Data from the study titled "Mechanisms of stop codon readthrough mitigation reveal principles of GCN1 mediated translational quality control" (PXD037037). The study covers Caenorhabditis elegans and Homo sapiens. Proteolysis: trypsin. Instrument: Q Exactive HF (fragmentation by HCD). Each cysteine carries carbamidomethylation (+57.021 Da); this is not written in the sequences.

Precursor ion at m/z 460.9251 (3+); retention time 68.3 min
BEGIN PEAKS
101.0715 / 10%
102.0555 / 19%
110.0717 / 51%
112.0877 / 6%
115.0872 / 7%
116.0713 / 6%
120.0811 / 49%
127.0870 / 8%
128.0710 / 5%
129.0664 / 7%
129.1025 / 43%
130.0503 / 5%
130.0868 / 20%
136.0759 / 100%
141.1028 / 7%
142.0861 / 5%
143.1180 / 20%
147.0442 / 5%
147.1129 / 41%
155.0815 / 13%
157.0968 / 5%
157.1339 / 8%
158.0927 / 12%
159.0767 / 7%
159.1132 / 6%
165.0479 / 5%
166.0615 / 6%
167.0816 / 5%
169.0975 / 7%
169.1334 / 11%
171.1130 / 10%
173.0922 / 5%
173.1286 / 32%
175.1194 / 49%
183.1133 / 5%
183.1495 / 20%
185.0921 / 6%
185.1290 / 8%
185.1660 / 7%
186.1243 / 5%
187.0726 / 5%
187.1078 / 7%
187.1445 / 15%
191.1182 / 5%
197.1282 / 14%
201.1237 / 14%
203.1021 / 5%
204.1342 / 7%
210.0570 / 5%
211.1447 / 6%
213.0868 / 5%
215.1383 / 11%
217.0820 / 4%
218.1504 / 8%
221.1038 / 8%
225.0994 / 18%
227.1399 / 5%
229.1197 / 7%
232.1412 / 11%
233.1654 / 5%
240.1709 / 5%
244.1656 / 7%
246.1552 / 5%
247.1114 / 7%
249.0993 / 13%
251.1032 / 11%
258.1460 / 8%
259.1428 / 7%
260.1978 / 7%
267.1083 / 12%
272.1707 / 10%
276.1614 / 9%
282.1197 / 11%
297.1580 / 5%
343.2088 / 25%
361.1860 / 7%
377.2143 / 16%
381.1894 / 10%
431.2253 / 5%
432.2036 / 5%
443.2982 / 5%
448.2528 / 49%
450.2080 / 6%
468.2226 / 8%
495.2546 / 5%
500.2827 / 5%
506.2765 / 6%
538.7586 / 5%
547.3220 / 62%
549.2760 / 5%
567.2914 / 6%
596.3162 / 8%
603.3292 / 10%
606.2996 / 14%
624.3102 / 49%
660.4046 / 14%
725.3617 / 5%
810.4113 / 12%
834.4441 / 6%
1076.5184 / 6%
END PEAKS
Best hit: SHGVSVGPIVATTR, 0.99
Backbone bonds with an ion: 11 of 13
From protein: Emerin homolog 1 (emr-1, O01971)
Location: 17-30
Species: Caenorhabditis elegans
Residues whose order the peaks leave open: S1-H2
Annotated peaks: 110.0717: Imm-H | 112.0877: Imm-R-NH3 | 158.0927: y1-NH3 | 175.1194: y1 | 225.0994: b2 | 259.1428: y2-NH3 | 282.1197: b3 | 361.1860: b8^2 | 377.2143: y3 | 381.1894: b4 | 431.2253: y4-NH3 | 448.2528: y4 | 450.2080: b5-H2O | 468.2226: b5 | 547.3220: y5 | 549.2760: b6-H2O | 567.2914: b6 | 596.3162: a7 | 606.2996: b7-H2O | 624.3102: b7 | 660.4046: y6 | 834.4441: b9